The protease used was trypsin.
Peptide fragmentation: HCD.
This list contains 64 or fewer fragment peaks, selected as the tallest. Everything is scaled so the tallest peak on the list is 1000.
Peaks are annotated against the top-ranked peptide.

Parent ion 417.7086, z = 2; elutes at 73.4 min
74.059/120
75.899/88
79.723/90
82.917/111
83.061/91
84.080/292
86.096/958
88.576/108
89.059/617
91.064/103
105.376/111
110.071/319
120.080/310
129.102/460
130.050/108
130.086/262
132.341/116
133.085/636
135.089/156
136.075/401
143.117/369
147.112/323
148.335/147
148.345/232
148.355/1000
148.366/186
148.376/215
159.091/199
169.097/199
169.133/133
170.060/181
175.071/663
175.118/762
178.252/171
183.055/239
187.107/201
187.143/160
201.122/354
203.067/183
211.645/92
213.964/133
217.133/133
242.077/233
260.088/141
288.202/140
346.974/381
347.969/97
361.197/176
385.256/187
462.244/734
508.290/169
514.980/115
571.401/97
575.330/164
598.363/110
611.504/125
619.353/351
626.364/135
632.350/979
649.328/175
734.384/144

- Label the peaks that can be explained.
  175.118 y1 +R, 361.197 y2 +W, 462.244 y3 +T, 575.330 y4 +L, 632.350 y5 +G, 203.067 b2 +DS, 260.088 b3 +G, 242.077 b3-H2O, 175.071 a2, 74.059 Imm-T, 86.096 Imm-L/I, 159.091 Imm-W

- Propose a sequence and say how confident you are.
  1. DSGLTWR (confidence 0.95)

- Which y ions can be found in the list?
  y1, y2, y3, y4 and y5.

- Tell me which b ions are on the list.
  b2 and b3.

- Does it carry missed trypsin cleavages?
  No site was missed.

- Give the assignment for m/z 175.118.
  The peak at m/z 175.118 is assigned to y1, which represents the last residue (R), charge 1+.